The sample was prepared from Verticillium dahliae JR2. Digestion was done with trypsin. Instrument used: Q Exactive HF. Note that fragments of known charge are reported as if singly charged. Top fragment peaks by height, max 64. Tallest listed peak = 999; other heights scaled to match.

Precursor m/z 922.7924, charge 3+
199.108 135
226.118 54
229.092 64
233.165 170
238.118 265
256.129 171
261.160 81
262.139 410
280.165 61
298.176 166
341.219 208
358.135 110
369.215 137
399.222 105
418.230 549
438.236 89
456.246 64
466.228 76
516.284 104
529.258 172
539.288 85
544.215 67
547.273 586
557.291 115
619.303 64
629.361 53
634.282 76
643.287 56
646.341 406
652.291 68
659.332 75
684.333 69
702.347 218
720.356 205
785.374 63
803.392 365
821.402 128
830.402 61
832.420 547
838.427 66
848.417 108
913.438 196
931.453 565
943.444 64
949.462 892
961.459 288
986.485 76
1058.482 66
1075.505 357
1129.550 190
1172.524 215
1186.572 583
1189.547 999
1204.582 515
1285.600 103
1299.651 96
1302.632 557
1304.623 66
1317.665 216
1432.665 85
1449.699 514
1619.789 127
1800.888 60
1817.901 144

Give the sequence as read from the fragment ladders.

Precursor m/z 922.7924, charge 3+, neutral mass 2765.355 Da.

y ions, from the C-terminus, starting at water plus a proton (19.018):
y2 262.139: +243.121 = perhaps D + K, or R + S (order unknown)
y? 418.230: +156.091 = perhaps R, or G + V (order unknown)
y? 547.273: +129.043 = E
y? 646.341: +99.068 = V
y? 832.420: +186.079 = W
y? 961.459: +129.039 = E
y? 1075.505: +114.046 = N
y? 1189.547: +114.042 = N
y? 1302.632: +113.085 = L/I
y? 1449.699: +147.067 = F
y? 1817.901: +368.202 = residues left unassigned
Beyond the last y ion, up to the whole peptide (MH+): 948.46 = residues left unassigned

b fragments, read from the N-terminus, starting with one proton (1.007):
b2 199.108: +198.101 = perhaps P + T (order unknown)
b3 298.176: +99.068 = V
b4 399.222: +101.046 = T
b5 456.246: +57.024 = G
b6 557.291: +101.045 = T
b7 720.356: +163.065 = Y
b8 821.402: +101.046 = T
b9 949.462: +128.060 = Q
b? 1204.582: +255.120 = residues left unassigned
b? 1317.665: +113.083 = L/I

Reading, N- to C-terminus: (198.101 Da)VTGTYTQ(255.120 Da)LFLNNEWVE(156.091 Da)(243.121 Da) (unresolved stretches are given as masses). I and L are not distinguished.

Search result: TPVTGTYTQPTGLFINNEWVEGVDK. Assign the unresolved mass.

198.101 = TP (calculated 198.100)
255.120 = PTG (calculated 255.122)
156.091 = GV (calculated 156.090)
243.121 = DK (calculated 243.122)
Peptide mass: 2765.355 Da (calculated).

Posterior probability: 98%
Peaks accounted for: y2+ 262.139; y4+ 418.230; y5+ 547.273; y6+ 646.341; y7+ 832.420; y8+ 961.459; y9+ 1075.505; y10+ 1189.547; y11+ 1302.632; y12+ 1449.699; y16+ 1817.901; b2+ 199.108; b3+ 298.176; b4+ 399.222; b5+ 456.246; b6+ 557.291; b7+ 720.356; b8+ 821.402; b9+ 949.462; b12+ 1204.582; b13+ 1317.665; y5-H2O+ 529.258; y8-H2O+ 943.444; y9-NH3+ 1058.482; y10-NH3+ 1172.524; y11-NH3+ 1285.600; y12-NH3+ 1432.665; y16-NH3+ 1800.888; b3-H2O+ 280.165; b5-H2O+ 438.236; b7-H2O+ 702.347; b8-H2O+ 803.392; b9-H2O+ 931.453; b11-H2O+ 1129.550; b12-H2O+ 1186.572; b13-H2O+ 1299.651; int(QP) 226.118; int(NN) 229.092; int(LF-CO) 233.165; int(PTG-H2O) 238.118; int(PTG) 256.129; int(LF) 261.160; int(NNE) 358.135; int(PTGL) 369.215; int(PTGLF) 516.284; int(NNEW) 544.215; int(PTGLFI) 629.361